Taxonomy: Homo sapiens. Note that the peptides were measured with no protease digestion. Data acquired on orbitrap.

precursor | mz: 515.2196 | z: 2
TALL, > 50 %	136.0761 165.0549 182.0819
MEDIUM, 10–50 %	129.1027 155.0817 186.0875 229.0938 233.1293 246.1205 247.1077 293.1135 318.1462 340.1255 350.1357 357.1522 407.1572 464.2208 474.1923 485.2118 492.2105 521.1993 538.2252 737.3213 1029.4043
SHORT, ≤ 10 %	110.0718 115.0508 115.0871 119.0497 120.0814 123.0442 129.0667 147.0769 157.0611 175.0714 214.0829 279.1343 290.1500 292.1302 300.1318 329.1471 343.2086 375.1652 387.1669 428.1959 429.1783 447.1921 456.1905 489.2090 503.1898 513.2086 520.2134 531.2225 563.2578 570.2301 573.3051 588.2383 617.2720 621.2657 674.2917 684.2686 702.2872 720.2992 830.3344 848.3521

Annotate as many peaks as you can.
y1 +Y 182.0819
y6 538.2252
b2 +SS 175.0714
b4 +GP 329.1471
b5 +Y 492.2105
b9 720.2992
b10 +Q 848.3521
y2-H2O 292.1302
y2-NH3 293.1135
y3-NH3 350.1357
y4-NH3 407.1572
y6-NH3 521.1993
y7-NH3 684.2686
b2-H2O 157.0611
b3-H2O 214.0829
b5-H2O 474.1923
b6-H2O 531.2225
b7-H2O 588.2383
b9-H2O 702.2872
b10-H2O 830.3344
a2 147.0769
internal-GG 115.0508
internal-GP 155.0817
internal-GQ 186.0875
internal-GGGG 229.0938
internal-GGGQ 300.1318
internal-GPY 318.1462
internal-GPYG 375.1652
internal-PYGGGG 489.2090
imm. Y 136.0761

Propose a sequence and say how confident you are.
1. SSGPYGGGGQY	0.98

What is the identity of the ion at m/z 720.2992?
m/z 720.2992: b9, the first 9 residues (SSGPYGGGG), charge 1+.